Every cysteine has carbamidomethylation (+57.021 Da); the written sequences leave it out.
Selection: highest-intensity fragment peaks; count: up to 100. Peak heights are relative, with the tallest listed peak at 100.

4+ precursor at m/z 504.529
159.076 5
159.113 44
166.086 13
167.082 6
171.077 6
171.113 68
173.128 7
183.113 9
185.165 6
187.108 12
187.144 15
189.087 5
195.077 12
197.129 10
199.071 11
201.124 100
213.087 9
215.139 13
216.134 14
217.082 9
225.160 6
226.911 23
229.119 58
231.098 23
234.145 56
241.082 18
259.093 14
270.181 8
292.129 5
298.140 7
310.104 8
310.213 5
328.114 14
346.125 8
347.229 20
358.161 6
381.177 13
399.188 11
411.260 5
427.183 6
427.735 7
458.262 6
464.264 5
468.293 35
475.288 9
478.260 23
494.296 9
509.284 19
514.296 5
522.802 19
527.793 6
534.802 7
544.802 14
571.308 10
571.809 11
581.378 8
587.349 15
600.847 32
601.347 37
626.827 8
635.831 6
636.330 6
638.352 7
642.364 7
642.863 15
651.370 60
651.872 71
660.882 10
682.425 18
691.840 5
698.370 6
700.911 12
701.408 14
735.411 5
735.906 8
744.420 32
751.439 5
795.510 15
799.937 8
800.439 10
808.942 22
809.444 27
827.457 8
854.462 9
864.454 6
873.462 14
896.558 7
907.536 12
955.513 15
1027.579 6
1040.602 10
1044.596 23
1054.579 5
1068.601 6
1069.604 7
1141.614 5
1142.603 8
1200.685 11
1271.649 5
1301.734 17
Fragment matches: 234.145 y2, 347.229 y3, 475.288 y4, 638.352 y5, 751.439 y6, 907.536 y7, 1044.596 y8, 522.802 y8^2, 1200.685 y10, 600.847 y10^2, 1301.734 y11, 651.370 y11^2, 700.911 y12^2, 744.420 y13^2, 808.942 y14^2, 873.462 y15^2, 171.113 b2, 270.181 b3, 216.134 y2-H2O, 458.262 y4-NH3, 642.364 y11-H2O^2, 642.863 y11-NH3^2, 735.411 y13-H2O^2, 735.906 y13-NH3^2, 799.937 y14-H2O^2, 864.454 y15-H2O^2, 328.114 int(EES-H2O), 346.125 int(EES), 358.161 int(VEE), 601.347 y10^2 M+1, 651.872 y11^2 M+1, 701.408 y12^2 M+1, 800.439 y14-H2O^2 M+1, 809.444 y14^2 M+1
Candidates:
- GIVEESVTGVHRLYQLSK (confidence 0.99)
PTMs: none
Elemental formula: C89H147N25O28
Theoretical neutral mass: 2014.0847 Da
Cleavages seen: 14 of 17
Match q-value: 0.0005
Measured neutral mass: 2014.087 Da
Order not fixed by the main ion series: G1-I2, G9-V10, S17-K18

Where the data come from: Cleaved with trypsin. The instrument was Orbitrap Exploris 480, and the fragmentation method was HCD.